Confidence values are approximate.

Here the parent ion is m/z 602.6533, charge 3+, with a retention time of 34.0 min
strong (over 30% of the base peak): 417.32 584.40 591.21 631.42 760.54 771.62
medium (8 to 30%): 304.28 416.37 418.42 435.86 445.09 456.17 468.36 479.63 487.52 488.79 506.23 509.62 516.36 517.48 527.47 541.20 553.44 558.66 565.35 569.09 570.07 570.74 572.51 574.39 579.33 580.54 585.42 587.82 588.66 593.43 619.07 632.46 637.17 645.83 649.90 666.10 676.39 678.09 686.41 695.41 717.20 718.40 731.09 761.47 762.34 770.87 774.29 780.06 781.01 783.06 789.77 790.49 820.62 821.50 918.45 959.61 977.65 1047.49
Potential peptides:
1. LKTLNFGGSQEDVIER, 99%
Mods: none
Molecular formula: C78H128N22O27
Error: +3.4 ppm
Backbone bonds with an ion: 8 of 15
Measured neutral mass: 1804.938 Da
Residues the ladder does not order: L1-K2, T3-N5, F6-G8, S9-Q10, E15-R16
Peak identities: 304.28 y2 +ER | 417.32 y3 +I | 516.36 y4 +V | 631.42 y5 +D | 760.54 y6 +E | 619.07 y11++ | 783.06 y14++ +TLN | 416.37 b8++ | 588.66 b11++ +SQE | 645.83 b12++ +D | 695.41 b13++ +V | 553.44 b5-NH3 | 418.42 y3 isotope | 632.46 y5 isotope | 761.47 y6 isotope

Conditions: Cells harvested by centrifugation; 100 µg total protein digested per sample; peptides separated into eight fractions, each analysed by LC-MS/MS on LTQ Orbitrap Elite. The sample: organism: Thraustochytrium sp; strain: ATCC 26185; material: cells; treatment: NaCl 0 g/L. The protein sample was treated with trypsin for digestion. Ions fragmented via CID. Fragment tolerance: 0.5 m/z.